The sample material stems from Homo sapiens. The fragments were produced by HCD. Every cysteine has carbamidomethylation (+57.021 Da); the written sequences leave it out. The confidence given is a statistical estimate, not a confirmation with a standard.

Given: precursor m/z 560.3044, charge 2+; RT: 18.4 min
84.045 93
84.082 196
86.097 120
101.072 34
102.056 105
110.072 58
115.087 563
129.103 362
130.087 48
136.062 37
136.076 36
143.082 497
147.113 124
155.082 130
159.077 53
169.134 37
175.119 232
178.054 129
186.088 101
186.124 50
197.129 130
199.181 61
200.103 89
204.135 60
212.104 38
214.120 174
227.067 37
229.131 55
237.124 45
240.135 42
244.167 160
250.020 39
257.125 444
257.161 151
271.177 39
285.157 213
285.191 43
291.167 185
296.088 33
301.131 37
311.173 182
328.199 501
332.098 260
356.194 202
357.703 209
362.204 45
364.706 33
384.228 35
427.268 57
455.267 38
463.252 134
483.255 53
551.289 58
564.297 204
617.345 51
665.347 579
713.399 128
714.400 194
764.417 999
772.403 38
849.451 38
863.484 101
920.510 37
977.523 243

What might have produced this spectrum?
AAGGVVTTTASGK, high, 99%

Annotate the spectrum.
y8 764.417
y7 665.347
a2 115.087
a5 328.199
b2 143.082
b4 257.125
y1-H2O 129.103
y11 977.523
AGGV internal 285.157
y6 564.297
b5 356.194
K-NH3 immonium 84.082
y3 291.167
GGV internal 214.120
y5 463.252
y1 147.113
y9 863.484
AGG internal 186.088
b3 200.103
y2 204.135
a6 427.268
a4 229.131
AS internal 159.077
y2-H2O 186.124
y1-NH3 130.087
y4 362.204
b6 455.267
y10 920.510

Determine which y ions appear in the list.
y1, y2, y3, y4, y5, y6, y7, y8, y9, y10 and y11.